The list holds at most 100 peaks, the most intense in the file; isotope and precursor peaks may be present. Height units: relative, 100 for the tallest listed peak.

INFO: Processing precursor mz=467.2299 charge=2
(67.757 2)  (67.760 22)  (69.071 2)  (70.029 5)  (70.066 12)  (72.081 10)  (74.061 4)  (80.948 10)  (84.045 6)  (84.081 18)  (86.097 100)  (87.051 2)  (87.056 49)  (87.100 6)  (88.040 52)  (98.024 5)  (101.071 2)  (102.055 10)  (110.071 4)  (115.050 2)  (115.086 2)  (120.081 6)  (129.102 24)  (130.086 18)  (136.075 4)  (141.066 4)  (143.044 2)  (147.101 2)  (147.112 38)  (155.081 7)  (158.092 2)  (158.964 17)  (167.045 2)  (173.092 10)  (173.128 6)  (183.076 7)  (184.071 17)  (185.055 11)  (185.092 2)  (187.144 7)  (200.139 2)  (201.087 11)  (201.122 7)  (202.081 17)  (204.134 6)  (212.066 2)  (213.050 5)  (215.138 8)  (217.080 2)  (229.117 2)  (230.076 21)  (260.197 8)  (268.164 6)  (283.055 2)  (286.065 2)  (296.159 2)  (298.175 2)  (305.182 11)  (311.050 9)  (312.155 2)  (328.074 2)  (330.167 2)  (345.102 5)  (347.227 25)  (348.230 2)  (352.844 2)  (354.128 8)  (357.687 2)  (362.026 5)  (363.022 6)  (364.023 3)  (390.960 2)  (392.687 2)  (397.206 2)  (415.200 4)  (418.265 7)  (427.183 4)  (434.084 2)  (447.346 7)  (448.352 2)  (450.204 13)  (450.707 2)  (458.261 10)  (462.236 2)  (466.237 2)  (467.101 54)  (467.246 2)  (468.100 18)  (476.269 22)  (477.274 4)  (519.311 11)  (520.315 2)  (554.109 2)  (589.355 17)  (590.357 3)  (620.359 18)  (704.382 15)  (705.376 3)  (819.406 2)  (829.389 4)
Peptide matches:
  NDDLESIK	very strong, 99%
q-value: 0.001 | Precursor neutral mass: 932.445 Da
Matched peaks: 86.097 L/I immonium | 88.040 D immonium | 87.056 a1 | 147.112 y1 | 347.227 y3 | 129.102 y1-H2O | 476.269 y4 | 230.076 b2 | 130.086 y1-NH3 | 84.081 K-NH3 immonium | 202.081 a2 | 589.355 y5 | 704.382 y6 | 102.055 E immonium | 458.261 y4-H2O | 260.197 y2 | 201.122 SI internal | 84.045 E-H2O immonium | 87.100 L/I immonium M+1 | 173.128 SI-CO internal | 213.050 b2-NH3 | 345.102 b3 | 477.274 y4 M+1 | 590.357 y5 M+1 | 212.066 b2-H2O | 312.155 LES-H2O internal | 348.230 y3 M+1 | 328.074 b3-NH3 | 229.117 DL internal | 819.406 y7 | 217.080 ES internal | 330.167 LES internal

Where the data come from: This sample is of Arabidopsis thaliana origin. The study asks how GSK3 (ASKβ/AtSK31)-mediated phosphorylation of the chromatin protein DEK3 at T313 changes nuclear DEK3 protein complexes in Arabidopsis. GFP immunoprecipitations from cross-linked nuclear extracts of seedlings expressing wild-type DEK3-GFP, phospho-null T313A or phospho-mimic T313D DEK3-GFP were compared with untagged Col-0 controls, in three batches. Cleavage enzyme: trypsin. The measurements used Q Exactive as the mass spectrometer and HCD for fragmentation.